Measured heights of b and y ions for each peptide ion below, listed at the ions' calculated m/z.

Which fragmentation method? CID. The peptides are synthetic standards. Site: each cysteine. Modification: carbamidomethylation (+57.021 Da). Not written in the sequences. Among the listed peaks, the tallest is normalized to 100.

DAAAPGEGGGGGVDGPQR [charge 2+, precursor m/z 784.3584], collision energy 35
258.108 = 4 "b(3)"
303.178 = 1 "y(2)"
329.146 = 5 "b(4)"
400.230 = 1 "y(3)"
426.198 = 1 "b(5)"
457.252 = 10 "y(4)"
478.731 = 1 "y(11)++"
483.220 = 1 "b(6)"
543.252 = 1 "y(12)++"
572.279 = 5 "y(5)"
612.262 = 4 "b(7)"
620.289 = 100 "y(14)++"
655.808 = 25 "y(15)++"
669.284 = 1 "b(8)"
671.347 = 1 "y(6)"
691.326 = 5 "y(16)++"
726.305 = 2 "b(9)"
726.845 = 2 "y(17)++"
728.369 = 2 "y(7)"
840.348 = 1 "b(11)"
842.411 = 2 "y(9)"
897.370 = 1 "b(12)"
899.433 = 3 "y(10)"
956.454 = 9 "y(11)"
996.438 = 5 "b(13)"
1085.497 = 1 "y(12)"
1111.465 = 5 "b(14)"
1142.518 = 2 "y(13)"
1168.487 = 1 "b(15)"
1239.571 = 34 "y(14)"
1265.539 = 1 "b(16)"
1310.608 = 1 "y(15)"
1381.646 = 1 "y(16)"
1393.598 = 1 "b(17)"

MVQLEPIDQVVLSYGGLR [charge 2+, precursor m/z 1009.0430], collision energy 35
288.203 = 1 "y(2)"
345.224 = 1 "y(3)"
359.175 = 4 "b(3)"
402.246 = 4 "y(4)"
472.259 = 4 "b(4)"
565.309 = 9 "y(5)"
601.301 = 23 "b(5)"
652.341 = 25 "y(6)"
698.354 = 1 "b(6)"
765.425 = 18 "y(7)"
773.417 = 1 "y(14)++"
811.438 = 3 "b(7)"
829.959 = 1 "y(15)++"
864.494 = 10 "y(8)"
893.989 = 10 "y(16)++"
926.465 = 2 "b(8)"
943.523 = 2 "y(17)++"
963.562 = 3 "y(9)"
1054.524 = 2 "b(9)"
1091.621 = 4 "y(10)"
1153.592 = 6 "b(10)"
1206.648 = 7 "y(11)"
1252.661 = 10 "b(11)"
1319.732 = 2 "y(12)"
1365.745 = 15 "b(12)"
1416.785 = 100 "y(13)"
1452.777 = 5 "b(13)"
1545.827 = 10 "y(14)"
1615.840 = 2 "b(14)"
1658.911 = 5 "y(15)"
1672.861 = 1 "b(15)"
1729.883 = 1 "b(16)"
1786.970 = 1 "y(16)"
1842.967 = 1 "b(17)"

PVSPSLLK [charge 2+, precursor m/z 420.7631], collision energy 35
147.113 = 2 "y(1)"
197.128 = 20 "b(2)"
260.197 = 1 "y(2)"
284.160 = 7 "b(3)"
322.703 = 1 "y(6)++"
372.237 = 1 "y(7)++"
373.281 = 1 "y(3)"
381.213 = 1 "b(4)"
460.313 = 1 "y(4)"
468.245 = 1 "b(5)"
557.366 = 12 "y(5)"
581.329 = 2 "b(6)"
644.398 = 100 "y(6)"
694.413 = 4 "b(7)"
743.466 = 11 "y(7)"

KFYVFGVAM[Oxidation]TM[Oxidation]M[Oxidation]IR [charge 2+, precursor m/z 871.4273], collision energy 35
276.171 = 5 "b(2)"
288.203 = 3 "y(2)"
421.234 = 5 "b(7)++"
435.238 = 10 "y(3)"
439.234 = 7 "b(3)"
451.201 = 2 "y(7)++"
500.735 = 4 "y(8)++"
529.246 = 5 "y(9)++"
530.270 = 6 "b(9)++"
538.302 = 19 "b(4)"
582.274 = 3 "y(4)"
602.780 = 7 "y(10)++"
652.314 = 16 "y(11)++"
654.312 = 15 "b(11)++"
683.321 = 29 "y(5)"
685.371 = 27 "b(5)"
742.392 = 13 "b(6)"
784.372 = 12 "b(13)++"
807.380 = 77 "y(13)++"
830.357 = 44 "y(6)"
841.461 = 100 "b(7)"
901.394 = 32 "y(7)"
912.498 = 16 "b(8)"
1000.462 = 17 "y(8)"
1057.484 = 41 "y(9)"
1059.533 = 13 "b(9)"
1160.581 = 3 "b(10)"
1204.552 = 30 "y(10)"
1303.621 = 13 "y(11)"
1307.616 = 5 "b(11)"
1454.652 = 2 "b(12)"
1466.684 = 4 "y(12)"
1567.736 = 6 "b(13)"
1613.752 = 2 "y(13)"

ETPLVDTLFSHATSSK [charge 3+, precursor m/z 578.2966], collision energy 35
211.616 = 1 "y(4)++"
231.098 = 1 "b(2)"
234.145 = 1 "y(2)"
247.134 = 1 "y(5)++"
315.664 = 1 "y(6)++"
321.177 = 1 "y(3)"
328.150 = 1 "b(3)"
359.180 = 1 "y(7)++"
422.225 = 1 "y(4)"
432.714 = 8 "y(8)++"
441.234 = 1 "b(4)"
489.256 = 2 "y(9)++"
493.262 = 1 "y(5)"
539.780 = 10 "y(10)++"
540.303 = 10 "b(5)"
597.293 = 100 "y(11)++"
630.321 = 1 "y(6)"
646.828 = 24 "y(12)++"
655.330 = 1 "b(6)"
656.333 = 1 "b(12)++"
703.370 = 5 "y(13)++"
706.856 = 1 "b(13)++"
717.353 = 4 "y(7)"
750.372 = 1 "b(14)++"
751.896 = 40 "y(14)++"
756.377 = 1 "b(7)"
793.888 = 1 "b(15)++"
802.420 = 1 "y(15)++"
864.421 = 1 "y(8)"
869.461 = 1 "b(8)"
977.505 = 1 "y(9)"
1016.530 = 1 "b(9)"
1078.553 = 1 "y(10)"
1103.562 = 1 "b(10)"
1193.580 = 1 "y(11)"
1292.648 = 1 "y(12)"

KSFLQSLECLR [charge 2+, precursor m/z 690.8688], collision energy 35
216.134 = 3 "b(2)"
288.203 = 4 "y(2)"
346.192 = 3 "b(6)++"
363.203 = 3 "b(3)"
389.200 = 2 "y(6)++"
448.234 = 39 "y(3)"
453.229 = 1 "y(7)++"
467.256 = 1 "b(8)++"
476.287 = 12 "b(4)"
509.771 = 2 "y(8)++"
547.271 = 1 "b(9)++"
577.276 = 34 "y(4)"
583.305 = 1 "y(9)++"
604.345 = 11 "b(5)"
626.821 = 2 "y(10)++"
691.377 = 1 "b(6)"
777.392 = 100 "y(6)"
804.461 = 9 "b(7)"
905.451 = 81 "y(7)"
933.504 = 13 "b(8)"
1018.535 = 41 "y(8)"
1093.535 = 3 "b(9)"
1165.603 = 38 "y(9)"
1206.619 = 8 "b(10)"
1252.635 = 64 "y(10)"